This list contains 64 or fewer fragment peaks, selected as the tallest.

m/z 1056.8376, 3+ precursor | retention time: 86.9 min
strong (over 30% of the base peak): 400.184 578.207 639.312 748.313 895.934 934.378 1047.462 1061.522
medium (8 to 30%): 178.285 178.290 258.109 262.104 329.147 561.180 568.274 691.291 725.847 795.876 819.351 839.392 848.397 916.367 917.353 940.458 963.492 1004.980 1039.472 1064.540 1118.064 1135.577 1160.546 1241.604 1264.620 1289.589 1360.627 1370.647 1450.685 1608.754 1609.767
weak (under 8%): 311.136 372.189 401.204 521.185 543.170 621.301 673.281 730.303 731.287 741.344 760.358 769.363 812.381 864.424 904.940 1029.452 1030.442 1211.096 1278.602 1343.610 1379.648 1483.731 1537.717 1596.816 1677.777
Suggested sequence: AAGEAPAAPQVTAEDASASLAELLN(+0.98)AGLGGSDNE
Estimated confidence: very strong
Close rivals: n/a
Explained intensity: 68%; Backbone bonds with an ion: 24 of 33; Taxon: Escherichia coli
Annotated peaks: 639.312 [b8]; 934.378 [y10]; 748.313 [y8]; 1047.462 [y11]; 400.184 [b5]; 578.207 [y6]; 963.492 [b11]; 568.274 [b7]; 1160.546 [y12]; 1360.627 [y14]; 1289.589 [y13]; 258.109 [int AGE]; 1609.767 [b18 iso1]; 329.147 [b4]; 262.104 [y2]; 916.367 [y10-H2O]; 1450.685 [b16]; 917.353 [y10-NH3]; 1608.754 [b18]; 691.291 [y7]; 819.351 [y9]; 1064.540 [b12]; 1135.577 [b13]; 561.180 [y6-NH3]; 1264.620 [b14]; 521.185 [y5]; 731.287 [y8-NH3]; 1029.452 [y11-H2O]; 1030.442 [y11-NH3]; 621.301 [b8-H2O]; 730.303 [y8-H2O]; 864.424 [b10]; 673.281 [y7-H2O]; 311.136 [b4-H2O]; 1677.777 [b19-H2O]; 372.189 [a5]; 401.204 [int VTAE]; 1537.717 [b17]; 1343.610 [y14-NH3]; 1379.648 [b15]

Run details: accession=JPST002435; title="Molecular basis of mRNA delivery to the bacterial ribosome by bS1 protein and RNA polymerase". Sample organism: Escherichia coli. The sample was digested using trypsin. Mass spectrometer Orbitrap Fusion Lumos, fragmentation HCD.